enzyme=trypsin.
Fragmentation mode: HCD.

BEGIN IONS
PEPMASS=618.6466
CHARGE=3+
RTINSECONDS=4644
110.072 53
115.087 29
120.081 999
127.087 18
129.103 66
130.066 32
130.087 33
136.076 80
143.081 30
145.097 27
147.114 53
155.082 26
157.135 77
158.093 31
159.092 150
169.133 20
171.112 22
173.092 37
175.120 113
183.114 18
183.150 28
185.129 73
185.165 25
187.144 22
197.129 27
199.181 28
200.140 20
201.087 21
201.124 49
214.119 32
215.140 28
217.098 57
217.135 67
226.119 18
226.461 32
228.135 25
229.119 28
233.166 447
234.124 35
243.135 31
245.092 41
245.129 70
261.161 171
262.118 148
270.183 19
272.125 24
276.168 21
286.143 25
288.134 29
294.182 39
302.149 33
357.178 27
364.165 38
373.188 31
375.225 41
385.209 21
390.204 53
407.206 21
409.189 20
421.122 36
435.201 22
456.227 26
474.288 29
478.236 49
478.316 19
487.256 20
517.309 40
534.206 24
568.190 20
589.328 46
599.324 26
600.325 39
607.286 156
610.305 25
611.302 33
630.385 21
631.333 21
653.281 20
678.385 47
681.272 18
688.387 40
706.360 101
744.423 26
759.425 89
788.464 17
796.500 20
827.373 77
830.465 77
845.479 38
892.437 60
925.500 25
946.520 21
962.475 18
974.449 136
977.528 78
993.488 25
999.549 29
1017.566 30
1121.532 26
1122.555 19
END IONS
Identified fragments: y(1) at 175.120, y(3) at 407.206, y(4) at 478.236, y(5) at 607.286, y(6) at 706.360, y(7) at 892.437, y(8) at 993.488, y(10) at 1121.532, b(2) at 261.161, b(3) at 390.204, y(1)-NH3 at 158.093, a(2) at 233.166, internal AT-CO at 145.097, internal AT-H2O at 155.082, internal VP-CO at 169.133, internal AT at 173.092, internal VP at 197.129, internal EA at 201.087, internal EV-CO at 201.124, internal IE-CO at 215.140, internal PF-CO at 217.135, internal EV at 229.119, internal IE at 243.135, internal PF at 245.129, internal TW at 288.134, internal PFG at 302.149, internal PFGA at 373.188, Imm-F at 120.081, Imm-W at 159.092
Suggested sequence: FIEVPFGATWVEATMR (prob. 0.99)
Modifications: none
Molecular formula: C87H128N20O23S
Backbone bonds with an ion: 10 of 15
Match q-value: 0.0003
Observed mass: 1852.918 Da